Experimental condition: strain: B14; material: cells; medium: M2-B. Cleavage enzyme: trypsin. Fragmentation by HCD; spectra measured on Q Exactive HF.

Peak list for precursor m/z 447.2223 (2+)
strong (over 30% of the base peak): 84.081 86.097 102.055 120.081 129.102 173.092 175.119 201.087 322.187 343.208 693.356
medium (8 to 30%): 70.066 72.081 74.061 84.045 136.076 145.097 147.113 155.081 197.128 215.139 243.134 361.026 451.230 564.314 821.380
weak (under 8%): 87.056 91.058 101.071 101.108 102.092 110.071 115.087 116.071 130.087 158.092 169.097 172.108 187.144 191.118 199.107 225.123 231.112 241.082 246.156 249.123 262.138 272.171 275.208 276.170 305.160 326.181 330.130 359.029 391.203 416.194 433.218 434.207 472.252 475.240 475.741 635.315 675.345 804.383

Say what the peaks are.
mz,ion
84.045,imm(E-18)
86.097,imm(L/I)
102.055,imm(E)
120.081,imm(F)
158.092,y1-17
173.092,a2
175.119,y1
201.087,b2
305.160,y2-17
322.187,y2
330.130,b3
433.218,y3-18
434.207,y3-17
451.230,y3
564.314,y4
675.345,y5-18
693.356,y5
804.383,y6-18

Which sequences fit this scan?
AEEIEFR (firm)
Looks chimeric with: LEFKGEYEPAR, charge 3, m/z 446.89; its peaks: b2 243.134, y2 246.156, y3 343.208, y4 472.252, y5 635.315, y7 821.380